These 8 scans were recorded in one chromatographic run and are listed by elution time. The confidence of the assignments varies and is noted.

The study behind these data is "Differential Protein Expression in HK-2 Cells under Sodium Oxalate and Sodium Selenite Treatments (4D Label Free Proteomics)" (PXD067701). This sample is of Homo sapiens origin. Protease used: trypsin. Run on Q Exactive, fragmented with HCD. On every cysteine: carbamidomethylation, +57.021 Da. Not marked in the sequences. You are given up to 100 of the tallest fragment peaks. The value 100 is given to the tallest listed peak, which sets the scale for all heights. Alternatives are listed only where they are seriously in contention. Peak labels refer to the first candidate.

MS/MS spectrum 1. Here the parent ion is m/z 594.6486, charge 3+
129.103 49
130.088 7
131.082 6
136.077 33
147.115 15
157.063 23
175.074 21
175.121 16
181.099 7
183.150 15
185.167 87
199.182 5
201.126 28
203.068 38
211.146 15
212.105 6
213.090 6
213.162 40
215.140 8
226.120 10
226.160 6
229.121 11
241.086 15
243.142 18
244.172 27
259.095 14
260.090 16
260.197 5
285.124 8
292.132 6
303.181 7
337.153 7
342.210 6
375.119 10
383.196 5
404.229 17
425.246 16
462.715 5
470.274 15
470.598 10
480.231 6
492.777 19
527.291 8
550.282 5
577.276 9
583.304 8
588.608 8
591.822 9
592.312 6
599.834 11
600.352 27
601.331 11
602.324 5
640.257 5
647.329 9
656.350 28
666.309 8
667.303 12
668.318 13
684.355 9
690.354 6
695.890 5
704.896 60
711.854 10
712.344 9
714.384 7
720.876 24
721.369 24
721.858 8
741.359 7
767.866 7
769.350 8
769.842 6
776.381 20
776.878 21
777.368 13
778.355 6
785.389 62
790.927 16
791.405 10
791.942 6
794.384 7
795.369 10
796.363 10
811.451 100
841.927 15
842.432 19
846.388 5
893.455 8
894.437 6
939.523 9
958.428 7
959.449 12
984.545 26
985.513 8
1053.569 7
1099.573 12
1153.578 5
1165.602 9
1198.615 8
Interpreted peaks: 175.121 (y(1)), 185.167 (a(2)), 213.162 (b(2)), 303.181 (y(2)), 342.210 (b(3)), 404.229 (y(3)), 470.274 (y(8)^2+), 527.291 (y(9)^2+), 583.304 (y(10)-NH3^2+), 591.822 (y(10)^2+), 600.352 (y(5)), 647.329 (y(11)-H2O^2+), 656.350 (y(11)^2+), 711.854 (y(12)-H2O^2+), 712.344 (y(12)-NH3^2+), 776.381 (y(13)-H2O^2+), 776.878 (y(13)-NH3^2+), 785.389 (y(13)^2+), 811.451 (y(7)), 841.927 (y(14)^2+), 842.432 (y(14)^2+ M+1), 1165.602 (y(10)-NH3)
Call: VLEEEENKPNPVTQR (almost certain, 99%)
Monoisotopic mass: 1780.8955 Da
Explained intensity: 36%
Protein match: 3-hydroxy-3-methylglutaryl-coenzyme A reductase (HMGCR, P04035)
Order not fixed by the main ion series: P9-N10, P11-V12

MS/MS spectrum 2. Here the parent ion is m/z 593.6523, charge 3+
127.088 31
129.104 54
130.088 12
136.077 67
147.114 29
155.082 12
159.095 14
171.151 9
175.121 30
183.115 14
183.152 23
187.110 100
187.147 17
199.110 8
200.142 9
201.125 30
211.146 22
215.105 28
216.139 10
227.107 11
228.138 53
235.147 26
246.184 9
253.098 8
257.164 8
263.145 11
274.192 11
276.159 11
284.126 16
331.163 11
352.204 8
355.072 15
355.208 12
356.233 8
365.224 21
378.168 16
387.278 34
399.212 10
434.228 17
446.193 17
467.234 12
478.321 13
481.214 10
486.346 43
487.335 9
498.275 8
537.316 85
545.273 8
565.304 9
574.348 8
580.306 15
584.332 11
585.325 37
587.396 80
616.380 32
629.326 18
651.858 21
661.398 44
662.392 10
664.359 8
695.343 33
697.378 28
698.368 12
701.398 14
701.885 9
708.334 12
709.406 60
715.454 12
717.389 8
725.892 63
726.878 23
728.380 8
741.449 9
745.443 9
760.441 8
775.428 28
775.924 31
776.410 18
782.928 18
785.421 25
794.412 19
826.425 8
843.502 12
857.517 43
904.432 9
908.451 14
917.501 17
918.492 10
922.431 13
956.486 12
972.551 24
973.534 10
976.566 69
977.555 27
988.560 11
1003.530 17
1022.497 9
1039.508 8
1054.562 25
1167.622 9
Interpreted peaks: 129.104 (y(1)-H2O), 130.088 (y(1)-NH3), 136.077 (imm Y), 147.114 (y(1)), 187.110 (a(2)), 215.105 (b(2)), 246.184 (y(2)), 331.163 (internal-DSK), 356.233 (y(3)-H2O), 378.168 (b(3)), 446.193 (internal-DSKD), 487.335 (y(4)), 585.325 (y(11)-H2O^2+), 651.858 (y(12)^2+), 661.398 (y(6)), 701.398 (y(13)^2+), 782.928 (y(14)^2+), 857.517 (y(8)), 904.432 (b(8)-H2O), 922.431 (b(8)), 972.551 (y(9))
Call: DVYVDSKDPVSSLQVK (almost certain, 99%)
Monoisotopic mass: 1777.9098 Da
Explained intensity: 27%
Protein match: NADH dehydrogenase [ubiquinone] 1 alpha subcomplex assembly factor 4 (NDUFAF4, Q9P032)
Order not fixed by the main ion series: D1-V2, D5-K7, P9-V10, L13-Q14
Likely interfering peptide: AGVVGPELHEQLLSAEK/3 at m/z 593.00, with 228.138 (b(3)), 276.159 (y(2)), 434.228 (y(4)), 917.501 (y(8)), 1054.562 (y(9))

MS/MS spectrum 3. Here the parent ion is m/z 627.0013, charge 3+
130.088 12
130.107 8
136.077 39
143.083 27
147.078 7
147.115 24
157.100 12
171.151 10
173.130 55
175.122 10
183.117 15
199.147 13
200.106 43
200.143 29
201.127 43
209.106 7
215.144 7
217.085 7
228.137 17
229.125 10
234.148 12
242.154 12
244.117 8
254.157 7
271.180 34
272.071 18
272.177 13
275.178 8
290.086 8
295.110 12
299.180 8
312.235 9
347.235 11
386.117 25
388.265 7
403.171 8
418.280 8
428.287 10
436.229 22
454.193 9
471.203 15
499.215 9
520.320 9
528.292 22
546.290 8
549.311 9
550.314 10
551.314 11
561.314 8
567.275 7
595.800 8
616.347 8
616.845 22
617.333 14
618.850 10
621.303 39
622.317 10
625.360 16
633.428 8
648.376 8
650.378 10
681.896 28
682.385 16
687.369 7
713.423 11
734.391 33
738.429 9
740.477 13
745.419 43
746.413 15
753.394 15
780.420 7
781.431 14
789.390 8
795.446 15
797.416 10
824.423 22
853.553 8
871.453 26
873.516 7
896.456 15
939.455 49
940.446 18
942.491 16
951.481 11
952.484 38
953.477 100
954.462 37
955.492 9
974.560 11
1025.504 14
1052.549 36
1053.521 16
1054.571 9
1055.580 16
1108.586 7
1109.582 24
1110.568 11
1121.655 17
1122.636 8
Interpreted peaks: 130.088 (y(1)-NH3), 147.115 (y(1)), 234.148 (y(2)), 272.071 (b(2)-H2O), 290.086 (b(2)), 347.235 (y(3)), 386.117 (b(3)-H2O), 561.314 (y(10)^2+), 616.347 (y(11)-H2O^2+), 616.845 (y(11)-NH3^2+), 625.360 (y(11)^2+), 648.376 (y(6)), 681.896 (y(12)^2+), 738.429 (y(13)^2+), 745.419 (y(7)), 795.446 (y(14)^2+), 873.516 (y(8)), 974.560 (y(9)), 1121.655 (y(10))
Call: ECNIIQFTKPAETLSK (highly likely, 90%)
Monoisotopic mass: 1877.9557 Da
Explained intensity: 18%
Protein match: Small subunit processome component 20 homolog (UTP20, O75691)
Order not fixed by the main ion series: E1-C2, A11-T13

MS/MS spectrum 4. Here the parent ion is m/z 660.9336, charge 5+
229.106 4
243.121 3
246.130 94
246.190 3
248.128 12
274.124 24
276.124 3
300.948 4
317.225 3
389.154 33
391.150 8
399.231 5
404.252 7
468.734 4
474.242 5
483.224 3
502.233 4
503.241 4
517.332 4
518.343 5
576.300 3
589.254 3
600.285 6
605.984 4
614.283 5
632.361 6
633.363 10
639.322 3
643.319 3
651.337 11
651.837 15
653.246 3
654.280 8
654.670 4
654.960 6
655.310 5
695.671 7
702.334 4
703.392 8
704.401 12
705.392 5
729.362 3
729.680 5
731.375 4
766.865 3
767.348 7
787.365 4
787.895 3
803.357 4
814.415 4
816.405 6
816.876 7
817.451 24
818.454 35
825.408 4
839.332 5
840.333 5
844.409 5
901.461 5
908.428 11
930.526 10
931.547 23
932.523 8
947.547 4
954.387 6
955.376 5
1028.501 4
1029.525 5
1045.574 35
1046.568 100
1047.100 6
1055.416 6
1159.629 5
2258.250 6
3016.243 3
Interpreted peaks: 468.734 (y(9)^2+), 639.322 (y(12)^2+), 695.671 (y(21)^3+), 787.895 (b(14)^2+), 814.415 (b(6)), 816.405 (b(15)^2+)
Call: KEIQWESLTTSAAEGAHPSPLMPHENPASGK (highly likely, 90%)
Monoisotopic mass: 3299.5881 Da
Explained intensity: 4%
Protein match: G-protein coupled receptor 143 (GPR143, P51810)
Order not fixed by the main ion series: K1-E6, S7-T10, S11-E14, A16-S19, P20-M22, P23-K31

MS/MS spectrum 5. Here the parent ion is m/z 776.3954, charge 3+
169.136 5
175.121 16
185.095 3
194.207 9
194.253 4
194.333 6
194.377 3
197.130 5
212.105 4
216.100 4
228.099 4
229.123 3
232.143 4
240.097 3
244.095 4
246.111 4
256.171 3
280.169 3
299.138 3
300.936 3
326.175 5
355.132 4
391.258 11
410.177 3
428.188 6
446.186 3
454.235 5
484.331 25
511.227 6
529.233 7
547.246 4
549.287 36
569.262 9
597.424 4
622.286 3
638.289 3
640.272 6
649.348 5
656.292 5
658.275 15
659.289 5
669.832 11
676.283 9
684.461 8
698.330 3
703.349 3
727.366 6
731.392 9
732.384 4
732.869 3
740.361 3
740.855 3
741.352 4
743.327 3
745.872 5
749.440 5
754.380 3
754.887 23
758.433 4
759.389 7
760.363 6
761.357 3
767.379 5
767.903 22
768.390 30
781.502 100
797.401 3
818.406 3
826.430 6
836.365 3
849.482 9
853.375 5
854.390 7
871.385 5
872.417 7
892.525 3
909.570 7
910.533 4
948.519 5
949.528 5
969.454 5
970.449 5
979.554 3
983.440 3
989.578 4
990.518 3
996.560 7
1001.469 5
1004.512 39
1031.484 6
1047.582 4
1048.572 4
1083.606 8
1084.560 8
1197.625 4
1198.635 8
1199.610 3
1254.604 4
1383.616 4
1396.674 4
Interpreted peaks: 175.121 (y(1)), 228.099 (b(3)-H2O), 246.111 (b(3)), 299.138 (b(4)-H2O), 326.175 (internal-EPV), 391.258 (y(7)^2+), 428.188 (b(5)-H2O), 446.186 (b(5)), 454.235 (internal-PVEQ), 484.331 (y(4)), 529.233 (b(6)-H2O), 547.246 (b(6)), 569.262 (internal-PVEQD), 597.424 (y(5)), 656.292 (internal-PVEQDS), 658.275 (b(7)-H2O), 676.283 (b(7)), 781.502 (y(7)), 826.430 (y(15)^2+), 854.390 (b(9)-H2O), 872.417 (b(9)), 892.525 (y(8)-NH3), 909.570 (y(8)), 979.554 (y(9)-NH3), 983.440 (b(10)-H2O), 1001.469 (b(10)), 1083.606 (y(10)), 1198.635 (y(11))
Call: SGTAETEPVEQDSSQPSLPLVR (highly likely, 90%)
Monoisotopic mass: 2326.1288 Da
Explained intensity: 39%
Protein match: TP53-binding protein 1 (TP53BP1, Q12888)
Order not fixed by the main ion series: S1-T3, A4-E5, P8-V9, P16-S17, P19-V21

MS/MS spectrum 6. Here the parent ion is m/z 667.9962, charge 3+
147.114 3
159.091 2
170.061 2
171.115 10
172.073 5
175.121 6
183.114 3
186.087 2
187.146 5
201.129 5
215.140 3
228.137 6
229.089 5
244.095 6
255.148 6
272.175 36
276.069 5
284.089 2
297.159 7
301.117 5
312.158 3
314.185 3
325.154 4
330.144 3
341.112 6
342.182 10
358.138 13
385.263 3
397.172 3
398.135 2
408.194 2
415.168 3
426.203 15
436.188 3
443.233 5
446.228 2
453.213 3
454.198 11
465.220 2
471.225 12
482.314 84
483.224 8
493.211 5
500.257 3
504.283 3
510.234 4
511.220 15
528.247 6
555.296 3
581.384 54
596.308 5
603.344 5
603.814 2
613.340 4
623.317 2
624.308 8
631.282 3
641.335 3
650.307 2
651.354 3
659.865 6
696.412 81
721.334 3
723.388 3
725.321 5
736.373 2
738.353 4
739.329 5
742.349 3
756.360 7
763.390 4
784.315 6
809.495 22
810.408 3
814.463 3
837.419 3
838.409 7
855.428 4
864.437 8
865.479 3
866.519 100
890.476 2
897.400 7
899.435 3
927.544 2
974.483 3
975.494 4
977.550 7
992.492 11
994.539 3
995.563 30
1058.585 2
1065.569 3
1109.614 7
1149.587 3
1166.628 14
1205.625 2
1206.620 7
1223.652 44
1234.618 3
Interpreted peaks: 175.121 (y(1)), 504.283 (y(4)), 603.344 (y(5)), 723.388 (y(12)^2+), 763.390 (y(6)), 784.315 (b(7)), 864.437 (y(7)), 897.400 (b(8)), 974.483 (y(8)-H2O), 992.492 (y(8))
Call: GCHSDINLLQTCVESIR (highly likely, 90%)
Monoisotopic mass: 2000.9408 Da
Explained intensity: 6%
Protein match: Kinesin-like protein KIF14 (KIF14, Q15058)
Order not fixed by the main ion series: G1-D5, I6-N7, E14-I16
Likely interfering peptide: IGGNEGIDVPIPR/2 at m/z 668.87, with 171.115 (b(2)), 228.137 (b(3)), 272.175 (y(2)), 342.182 (b(4)), 385.263 (y(3)), 471.225 (b(5)), 482.314 (y(4)), 528.247 (b(6)), 581.384 (y(5)), 641.335 (b(7)), 696.412 (y(6)), 756.360 (b(8)), 809.495 (y(7)), 855.428 (b(9)), 866.519 (y(8)), 995.563 (y(9)), 1065.569 (b(11)), 1109.614 (y(10)), 1166.628 (y(11)), 1223.652 (y(12))

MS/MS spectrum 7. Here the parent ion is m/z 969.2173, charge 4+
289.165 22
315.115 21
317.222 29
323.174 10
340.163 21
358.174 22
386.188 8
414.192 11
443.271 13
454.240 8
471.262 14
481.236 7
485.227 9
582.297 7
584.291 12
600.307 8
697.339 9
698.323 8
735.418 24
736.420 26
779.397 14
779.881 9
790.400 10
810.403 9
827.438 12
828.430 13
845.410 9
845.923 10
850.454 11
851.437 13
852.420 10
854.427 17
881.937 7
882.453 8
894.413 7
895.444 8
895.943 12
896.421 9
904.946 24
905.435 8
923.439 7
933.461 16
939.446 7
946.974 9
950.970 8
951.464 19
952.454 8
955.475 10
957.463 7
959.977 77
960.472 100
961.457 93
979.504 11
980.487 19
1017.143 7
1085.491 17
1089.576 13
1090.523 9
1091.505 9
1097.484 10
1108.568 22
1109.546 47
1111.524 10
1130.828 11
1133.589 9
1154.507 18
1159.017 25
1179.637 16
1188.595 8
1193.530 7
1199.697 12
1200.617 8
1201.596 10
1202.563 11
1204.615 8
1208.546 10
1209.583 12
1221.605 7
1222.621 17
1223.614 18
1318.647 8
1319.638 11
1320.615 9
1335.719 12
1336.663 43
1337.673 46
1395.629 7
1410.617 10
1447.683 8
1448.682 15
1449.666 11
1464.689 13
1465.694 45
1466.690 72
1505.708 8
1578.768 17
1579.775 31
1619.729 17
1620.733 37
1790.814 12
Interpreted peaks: 289.165 (y(2)), 315.115 (b(3)), 481.236 (y(8)^2+), 485.227 (b(5)), 584.291 (b(6)), 894.413 (y(23)^3+), 923.439 (b(9)-H2O), 961.457 (y(8)), 1085.491 (y(19)^2+), 1159.017 (y(20)^2+), 1188.595 (y(10)), 1193.530 (b(11)), 1208.546 (y(21)^2+), 1448.682 (b(26)-NH3^2+), 1505.708 (b(27)^2+)
Call: GPCVAVLEDHDKHVFGGFASCSWEVKPQFQGDNR (highly likely, 90%)
Monoisotopic mass: 3872.7788 Da
Explained intensity: 16%
Protein match: MTOR-associated protein MEAK7 (MEAK7, Q6P9B6)
Order not fixed by the main ion series: G1-C3, V4-A5, L7-D11, K12-H13, G16-E24, V25-K26, Q28-D32, N33-R34
Likely interfering peptide: AGTQIENIEEDFRDGLK/2 at m/z 967.99, with 317.222 (y(3)), 358.174 (b(4)), 471.262 (b(5)), 735.418 (y(6))

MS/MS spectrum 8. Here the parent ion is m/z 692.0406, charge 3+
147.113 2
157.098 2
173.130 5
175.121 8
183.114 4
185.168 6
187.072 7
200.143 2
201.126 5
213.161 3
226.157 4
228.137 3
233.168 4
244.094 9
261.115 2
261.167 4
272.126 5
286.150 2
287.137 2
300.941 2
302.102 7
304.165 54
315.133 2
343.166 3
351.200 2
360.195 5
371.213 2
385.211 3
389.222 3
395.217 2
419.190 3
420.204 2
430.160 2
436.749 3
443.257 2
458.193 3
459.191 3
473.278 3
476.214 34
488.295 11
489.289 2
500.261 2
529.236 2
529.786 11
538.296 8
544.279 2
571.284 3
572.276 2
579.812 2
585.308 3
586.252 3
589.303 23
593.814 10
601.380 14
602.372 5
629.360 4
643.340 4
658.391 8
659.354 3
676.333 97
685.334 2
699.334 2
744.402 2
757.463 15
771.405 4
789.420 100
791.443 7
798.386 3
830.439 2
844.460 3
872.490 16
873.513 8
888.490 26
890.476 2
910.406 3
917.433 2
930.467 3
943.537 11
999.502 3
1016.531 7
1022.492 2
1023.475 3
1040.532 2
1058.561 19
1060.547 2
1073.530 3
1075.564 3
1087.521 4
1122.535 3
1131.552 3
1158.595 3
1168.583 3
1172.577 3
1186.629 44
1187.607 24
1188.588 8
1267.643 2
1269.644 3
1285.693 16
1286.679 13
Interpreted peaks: no assignments
Call: unidentified